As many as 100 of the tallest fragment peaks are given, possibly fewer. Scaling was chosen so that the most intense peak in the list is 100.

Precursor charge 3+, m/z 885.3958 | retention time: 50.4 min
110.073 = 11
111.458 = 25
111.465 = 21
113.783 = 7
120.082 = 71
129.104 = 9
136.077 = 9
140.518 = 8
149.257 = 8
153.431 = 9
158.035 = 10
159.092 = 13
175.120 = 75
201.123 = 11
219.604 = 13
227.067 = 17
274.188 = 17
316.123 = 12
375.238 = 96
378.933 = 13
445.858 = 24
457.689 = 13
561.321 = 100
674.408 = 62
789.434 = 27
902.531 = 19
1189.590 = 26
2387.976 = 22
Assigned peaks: y(1) (175.120); y(2) (274.188); y(3) (375.238); y(4) (561.321); y(5) (674.408); y(6) (789.434); y(7) (902.531); y(10) (1189.590); b(3) (316.123); int(TV) (201.123); immonium F (120.082); immonium W (159.092)
Shortlist:
1. SNNQEVSAFGEDGEGDDLDLWTVR picked at isotope +1 (prob. 0.90)
Modifications: none; Backbone bonds with an ion: 9 of 23; From protein: Stromal cell-derived factor 2-like protein 1 (SDF2L1, Q9HCN8); Measured neutral mass: 2653.166 Da (M+1 peak); Order taken from the database: S1-N3, Q4-E14, G15-D17

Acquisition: Taxon: Homo sapiens. Ions fragmented via HCD.